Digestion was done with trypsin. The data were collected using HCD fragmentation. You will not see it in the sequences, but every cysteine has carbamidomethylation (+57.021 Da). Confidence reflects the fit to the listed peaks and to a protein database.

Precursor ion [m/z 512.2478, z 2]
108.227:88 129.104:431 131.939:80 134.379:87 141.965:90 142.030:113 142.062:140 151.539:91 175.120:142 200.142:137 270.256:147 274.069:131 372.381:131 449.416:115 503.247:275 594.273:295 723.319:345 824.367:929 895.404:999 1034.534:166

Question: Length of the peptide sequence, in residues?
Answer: Number of residues: 10.

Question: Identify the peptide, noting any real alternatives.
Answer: KATEGSGSMR
Match confidence: 99%

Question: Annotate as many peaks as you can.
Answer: y(1) at 175.120, b(2) at 200.142, precursor-H2O(2+) at 503.247, y(6) at 594.273, y(7) at 723.319, y(8) at 824.367, y(9) at 895.404